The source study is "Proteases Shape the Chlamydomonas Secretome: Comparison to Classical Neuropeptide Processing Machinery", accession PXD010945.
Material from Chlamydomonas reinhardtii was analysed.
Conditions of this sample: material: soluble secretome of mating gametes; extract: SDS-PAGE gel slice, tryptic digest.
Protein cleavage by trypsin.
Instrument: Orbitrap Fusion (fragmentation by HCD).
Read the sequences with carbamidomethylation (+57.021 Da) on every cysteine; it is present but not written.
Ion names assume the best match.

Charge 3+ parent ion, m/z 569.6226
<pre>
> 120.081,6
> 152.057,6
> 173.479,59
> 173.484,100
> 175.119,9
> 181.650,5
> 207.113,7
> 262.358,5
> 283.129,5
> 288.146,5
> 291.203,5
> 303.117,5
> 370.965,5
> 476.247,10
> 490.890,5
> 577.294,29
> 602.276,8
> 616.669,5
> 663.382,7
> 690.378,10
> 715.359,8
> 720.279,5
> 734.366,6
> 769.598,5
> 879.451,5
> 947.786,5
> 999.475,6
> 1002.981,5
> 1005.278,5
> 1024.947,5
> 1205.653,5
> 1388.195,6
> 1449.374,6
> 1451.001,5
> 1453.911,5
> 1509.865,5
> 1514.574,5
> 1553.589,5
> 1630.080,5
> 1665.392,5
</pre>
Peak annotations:
m/z 175.119: y1
m/z 476.247: y4
m/z 577.294: y5
m/z 690.378: y6
m/z 602.276: b5
m/z 715.359: b6
m/z 999.475: b9-H2O
m/z 207.113: a2
m/z 120.081: immonium F
Possible identities:
1) SFVHMLNSTLTATER - 90%
Modifications: none
Molecular formula: C73H119N21O24S
Theoretical neutral mass: 1705.8458 Da
Precursor mass error: +0.1 ppm
Matched intensity: 23%
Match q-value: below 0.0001